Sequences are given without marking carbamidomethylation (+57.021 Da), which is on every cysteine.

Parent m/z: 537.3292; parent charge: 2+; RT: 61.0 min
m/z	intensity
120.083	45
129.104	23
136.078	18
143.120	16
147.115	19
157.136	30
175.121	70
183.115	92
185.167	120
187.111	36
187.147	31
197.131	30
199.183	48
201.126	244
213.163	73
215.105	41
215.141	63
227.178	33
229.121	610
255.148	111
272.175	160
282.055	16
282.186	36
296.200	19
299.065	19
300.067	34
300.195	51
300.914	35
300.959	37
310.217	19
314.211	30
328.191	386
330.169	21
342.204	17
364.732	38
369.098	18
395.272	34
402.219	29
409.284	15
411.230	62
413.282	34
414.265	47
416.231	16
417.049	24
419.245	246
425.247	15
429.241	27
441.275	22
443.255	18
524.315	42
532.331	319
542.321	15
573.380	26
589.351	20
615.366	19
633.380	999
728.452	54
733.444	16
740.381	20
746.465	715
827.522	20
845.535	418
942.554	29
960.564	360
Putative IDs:
- IDVLTLFPR (99%)
Modified residues: none
Molecular formula: C51H84N12O13
Bond coverage: 8 of 8
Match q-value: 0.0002
Source protein: tRNA (guanine-N(1)-)-methyltransferase (trmD, A0AAW9K3R2)
Position in protein: 3-11
Species: Carnobacterium maltaromaticum
Residues the ladder does not order: none
Explained peaks:
120.083	45	immonium F
129.104	23	unknown
136.078	18	unknown
143.120	16	unknown
147.115	19	unknown
157.136	30	unknown
175.121	70	y1
183.115	92	unknown
185.167	120	VL-CO internal
187.111	36	DV-CO internal
187.147	31	LT-CO internal
197.131	30	LT-H2O internal
199.183	48	unknown
201.126	244	a2
213.163	73	VL internal
215.105	41	DV internal
215.141	63	LT internal
227.178	33	unknown
229.121	610	b2
255.148	111	y2-NH3
272.175	160	y2
282.055	16	unknown
282.186	36	unknown
296.200	19	VLT-H2O internal
299.065	19	unknown
300.067	34	unknown
300.195	51	a3
300.914	35	unknown
300.959	37	unknown
310.217	19	unknown
314.211	30	VLT internal
328.191	386	b3
330.169	21	unknown
342.204	17	unknown
364.732	38	y6-H2O^2
369.098	18	unknown
395.272	34	unknown
402.219	29	y3-NH3
409.284	15	unknown
411.230	62	unknown
413.282	34	a4
414.265	47	y7-H2O^2
416.231	16	unknown
417.049	24	unknown
419.245	246	y3
425.247	15	unknown
429.241	27	DVLT internal
441.275	22	b4
443.255	18	unknown
524.315	42	b5-H2O
532.331	319	y4
542.321	15	b5
573.380	26	unknown
589.351	20	unknown
615.366	19	y5-H2O
633.380	999	y5
728.452	54	y6-H2O
733.444	16	unknown
740.381	20	unknown
746.465	715	y6
827.522	20	y7-H2O
845.535	418	y7
942.554	29	y8-H2O
960.564	360	y8

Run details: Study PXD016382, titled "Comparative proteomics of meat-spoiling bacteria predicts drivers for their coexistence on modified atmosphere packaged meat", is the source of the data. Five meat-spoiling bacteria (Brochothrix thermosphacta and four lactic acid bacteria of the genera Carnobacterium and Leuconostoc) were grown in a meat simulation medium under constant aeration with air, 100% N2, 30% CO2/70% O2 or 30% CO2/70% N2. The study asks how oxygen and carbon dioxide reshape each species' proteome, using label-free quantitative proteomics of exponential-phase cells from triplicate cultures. Sample details: material: bacterial cells; medium: meat simulation medium; time: exponential growth phase. The digestion used trypsin. For these measurements the instrument was Q Exactive HF-X and fragmentation was done by HCD.